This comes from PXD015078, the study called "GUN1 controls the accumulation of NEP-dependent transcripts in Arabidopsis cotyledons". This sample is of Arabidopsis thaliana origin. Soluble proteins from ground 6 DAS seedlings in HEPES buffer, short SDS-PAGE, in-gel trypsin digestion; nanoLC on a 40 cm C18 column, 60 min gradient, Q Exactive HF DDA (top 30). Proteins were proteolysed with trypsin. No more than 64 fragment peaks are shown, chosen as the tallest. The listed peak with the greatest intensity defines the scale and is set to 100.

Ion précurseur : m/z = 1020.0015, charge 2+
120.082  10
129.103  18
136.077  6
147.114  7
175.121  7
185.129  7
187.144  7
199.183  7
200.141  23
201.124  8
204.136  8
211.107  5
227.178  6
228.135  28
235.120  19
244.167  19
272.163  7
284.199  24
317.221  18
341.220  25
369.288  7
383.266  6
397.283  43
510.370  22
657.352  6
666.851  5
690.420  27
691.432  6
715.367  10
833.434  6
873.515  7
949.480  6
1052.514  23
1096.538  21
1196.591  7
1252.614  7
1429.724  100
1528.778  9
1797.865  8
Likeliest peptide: NLLAMDESLSC[Carbamidomethyl]DPLYLGK
Probability correct: 90%
Alternative assignments: -
PTMs: carbamidomethylation on C11
Formula: C88H143N21O30S2
Intensity explained: 33%
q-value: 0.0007
Neutral mass: 2037.988 Da
Ion assignments:
120.082  10 <unassigned>
129.103  18 <y1-H2O>
136.077  6 <imm. Y>
147.114  7 <y1>
175.121  7 <unassigned>
185.129  7 <unassigned>
187.144  7 <unassigned>
199.183  7 <unassigned>
200.141  23 <a2>
201.124  8 <unassigned>
204.136  8 <y2>
211.107  5 <b2-NH3>
227.178  6 <unassigned>
228.135  28 <b2>
235.120  19 <unassigned>
244.167  19 <unassigned>
272.163  7 <unassigned>
284.199  24 <unassigned>
317.221  18 <y3>
341.220  25 <b3>
369.288  7 <unassigned>
383.266  6 <unassigned>
397.283  43 <unassigned>
510.370  22 <unassigned>
657.352  6 <unassigned>
666.851  5 <unassigned>
690.420  27 <y6>
691.432  6 <unassigned>
715.367  10 <unassigned>
833.434  6 <unassigned>
873.515  7 <unassigned>
949.480  6 <unassigned>
1052.514  23 <y9>
1096.538  21 <unassigned>
1196.591  7 <unassigned>
1252.614  7 <y11>
1429.724  100 <unassigned>
1528.778  9 <unassigned>
1797.865  8 <unassigned>